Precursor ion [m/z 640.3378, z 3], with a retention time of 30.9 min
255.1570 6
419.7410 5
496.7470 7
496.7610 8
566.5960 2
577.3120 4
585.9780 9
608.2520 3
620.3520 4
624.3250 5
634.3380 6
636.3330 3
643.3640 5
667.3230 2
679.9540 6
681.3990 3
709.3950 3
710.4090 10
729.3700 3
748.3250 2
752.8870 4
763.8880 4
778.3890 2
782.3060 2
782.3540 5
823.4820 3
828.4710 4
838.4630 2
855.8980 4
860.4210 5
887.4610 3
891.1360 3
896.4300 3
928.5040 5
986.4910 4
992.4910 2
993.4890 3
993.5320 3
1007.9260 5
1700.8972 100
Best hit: FAPVRSPTAPLDYEEVK [strong, 90%]
Calculated mass: 1917.9836 Da
Mass error: +4.1 ppm
Neutral mass: 1917.992 Da
Fragment annotation: y5 = 667.3230, y6 = 782.3540, y8 = 992.4910, y8^2 = 496.7470, y13^2 = 752.8870, y15 = 1700.8972, b8-H2O = 838.4630, b14-H2O^2 = 763.8880, prec-H2O^3 = 634.3380

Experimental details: Organism(s): Chlamydomonas reinhardtii. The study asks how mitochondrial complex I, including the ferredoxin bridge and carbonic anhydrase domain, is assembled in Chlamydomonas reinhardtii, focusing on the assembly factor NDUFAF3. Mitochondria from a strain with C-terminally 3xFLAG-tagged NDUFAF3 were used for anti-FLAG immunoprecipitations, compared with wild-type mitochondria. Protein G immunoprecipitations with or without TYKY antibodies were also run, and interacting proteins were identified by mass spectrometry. The sample: material: purified mitochondria; extract: immunoprecipitation eluate. Proteins were cut into peptides with trypsin. MS instrument: Q Exactive.